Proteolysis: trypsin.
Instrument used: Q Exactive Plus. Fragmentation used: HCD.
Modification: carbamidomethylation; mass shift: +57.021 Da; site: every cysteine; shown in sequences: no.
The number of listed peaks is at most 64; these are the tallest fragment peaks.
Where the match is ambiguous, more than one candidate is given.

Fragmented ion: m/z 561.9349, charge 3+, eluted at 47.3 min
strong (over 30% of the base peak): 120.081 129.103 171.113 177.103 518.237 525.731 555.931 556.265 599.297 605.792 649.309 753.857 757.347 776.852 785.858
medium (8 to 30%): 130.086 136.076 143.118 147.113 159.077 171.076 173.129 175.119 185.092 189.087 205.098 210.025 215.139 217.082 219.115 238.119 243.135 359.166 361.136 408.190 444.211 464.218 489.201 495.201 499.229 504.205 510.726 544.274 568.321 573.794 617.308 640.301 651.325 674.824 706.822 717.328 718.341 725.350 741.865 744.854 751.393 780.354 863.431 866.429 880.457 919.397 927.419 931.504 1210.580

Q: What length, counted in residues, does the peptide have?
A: Residue count: 15.

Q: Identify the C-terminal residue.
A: Lysine (K)

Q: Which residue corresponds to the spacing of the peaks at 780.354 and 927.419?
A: Subtraction gives 147.065, which matches the residue mass of phenylalanine (F) (147.068).

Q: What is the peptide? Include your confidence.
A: LGTDSPSVFKEDNM(+15.99)K
P(correct): 99%
Other candidates: -

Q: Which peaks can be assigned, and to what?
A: 120.081 = immonium F | 129.103 = y1-18 | 130.086 = y1-17 | 143.118 = a2 | 147.113 = y1 | 159.077 = int(GT) | 171.113 = b2 | 185.092 = int(SP) | 189.087 = int(TD-28) | 217.082 = int(TD) | 361.136 = int(GTDS) | 408.190 = y3 | 464.218 = y7^2+ | 555.931 = parent-18^3+ | 556.265 = parent-17^3+ | 573.794 = y10-64^2+ | 605.792 = y10^2+ | 617.308 = y11-64^2+ | 640.301 = b7-18 | 649.309 = y11^2+ | 674.824 = y12-64^2+ | 706.822 = y12^2+ | 725.350 = y13-64^2+ | 753.857 = y14-64^2+ | 757.347 = y13^2+ | 776.852 = y14-18^2+ | 780.354 = y6 | 785.858 = y14^2+ | 863.431 = y7-64 | 927.419 = y7 | 1210.580 = y10

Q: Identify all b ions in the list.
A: b2.

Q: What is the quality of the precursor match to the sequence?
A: The calculated m/z comes out at 561.9347, for an error of +0.4 ppm.

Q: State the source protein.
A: Sterol carrier protein 2 (WBGene00105734, A0A2A6CTM0, Pristionchus pacificus), residues 93 to 107.